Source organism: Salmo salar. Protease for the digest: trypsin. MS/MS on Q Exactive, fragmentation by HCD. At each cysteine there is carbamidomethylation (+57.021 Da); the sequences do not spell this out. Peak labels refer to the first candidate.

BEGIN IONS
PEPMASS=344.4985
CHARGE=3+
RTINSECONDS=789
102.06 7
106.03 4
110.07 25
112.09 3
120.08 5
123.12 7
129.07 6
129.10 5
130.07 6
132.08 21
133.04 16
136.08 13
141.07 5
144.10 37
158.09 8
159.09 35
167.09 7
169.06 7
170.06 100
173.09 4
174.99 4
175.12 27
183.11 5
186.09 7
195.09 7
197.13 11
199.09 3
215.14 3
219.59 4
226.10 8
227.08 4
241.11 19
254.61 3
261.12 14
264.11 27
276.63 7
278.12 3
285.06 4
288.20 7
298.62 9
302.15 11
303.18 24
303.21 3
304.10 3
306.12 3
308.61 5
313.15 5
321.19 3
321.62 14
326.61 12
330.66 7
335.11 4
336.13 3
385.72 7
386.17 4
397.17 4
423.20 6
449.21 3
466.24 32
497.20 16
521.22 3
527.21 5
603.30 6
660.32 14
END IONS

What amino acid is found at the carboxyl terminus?
R, arginine.

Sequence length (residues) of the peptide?
9 residues.

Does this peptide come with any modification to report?
No, none.

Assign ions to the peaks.
W immonium: 159.09
y4: 466.24
y1: 175.12
H immonium: 110.07
y3: 303.18
y6: 660.32
Y immonium: 136.08
y5++: 302.15
y1-NH3: 158.09
y6++: 330.66
y8++: 423.20
y5: 603.30
R-NH3 immonium: 112.09
y4-NH3: 449.21

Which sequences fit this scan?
{"WGQGHYGAR": 0.99}

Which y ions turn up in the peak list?
y1, y3, y4, y5, y6 and y8.

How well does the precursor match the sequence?
Calculation gives m/z 344.4984, hence an error of +0.3 ppm.

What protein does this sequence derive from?
Leukocyte cell-derived chemotaxin 2 (LECT2, B5X882), residues 42 to 50; the same sequence is also encoded elsewhere (other genes: 1).